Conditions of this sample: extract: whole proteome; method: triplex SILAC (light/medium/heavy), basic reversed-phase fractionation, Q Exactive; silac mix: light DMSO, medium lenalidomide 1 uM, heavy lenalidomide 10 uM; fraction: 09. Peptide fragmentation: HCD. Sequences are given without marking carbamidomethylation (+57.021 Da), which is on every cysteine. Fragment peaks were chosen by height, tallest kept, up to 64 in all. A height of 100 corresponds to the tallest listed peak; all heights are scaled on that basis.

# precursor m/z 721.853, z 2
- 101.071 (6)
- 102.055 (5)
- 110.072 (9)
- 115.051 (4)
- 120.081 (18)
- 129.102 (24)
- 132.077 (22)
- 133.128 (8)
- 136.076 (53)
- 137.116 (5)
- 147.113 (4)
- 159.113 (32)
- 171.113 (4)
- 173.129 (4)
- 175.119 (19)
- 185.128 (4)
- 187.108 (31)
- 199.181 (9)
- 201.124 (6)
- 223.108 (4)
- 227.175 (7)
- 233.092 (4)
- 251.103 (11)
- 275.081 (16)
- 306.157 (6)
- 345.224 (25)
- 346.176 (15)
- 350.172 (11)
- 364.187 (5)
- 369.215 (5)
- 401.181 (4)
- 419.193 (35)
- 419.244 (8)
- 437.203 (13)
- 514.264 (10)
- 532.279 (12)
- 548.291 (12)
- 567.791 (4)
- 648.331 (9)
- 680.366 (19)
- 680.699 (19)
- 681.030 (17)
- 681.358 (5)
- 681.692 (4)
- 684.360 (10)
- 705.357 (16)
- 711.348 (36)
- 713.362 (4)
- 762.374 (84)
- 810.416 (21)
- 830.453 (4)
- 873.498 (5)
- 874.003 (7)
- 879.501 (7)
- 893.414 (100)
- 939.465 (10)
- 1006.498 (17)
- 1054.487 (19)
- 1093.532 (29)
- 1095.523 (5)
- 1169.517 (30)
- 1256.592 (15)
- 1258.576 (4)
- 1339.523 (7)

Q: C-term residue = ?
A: R, arginine.

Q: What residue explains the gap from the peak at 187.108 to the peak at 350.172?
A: Delta = 163.064; match: tyrosine (Y) (residue mass 163.063).

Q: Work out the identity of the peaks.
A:
175.119 y1 +R
345.224 y3 +GL
648.331 y6 +STD
705.357 y7 +G
762.374 y8 +G
893.414 y9 +M
1006.498 y10 +I
1093.532 y11 +S
1256.592 y12 +Y
187.108 b2 +SV
350.172 b3 +Y
437.203 b4 +S
419.193 b4-H2O
532.279 b5-H2O
159.113 a2
115.051 int. GG
171.113 int. GL
173.129 int. SI-CO
201.124 int. SI
223.108 int. YS-CO
233.092 int. YS-H2O
251.103 int. YS
346.176 int. YSI-H2O
364.187 int. YSI
136.076 imm(Y)

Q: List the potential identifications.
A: SVYSIMGGSTDGLR
Probability: 0.99

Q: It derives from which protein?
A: Protein transport protein Sec31A (SEC31A, O94979), residues 329 to 342.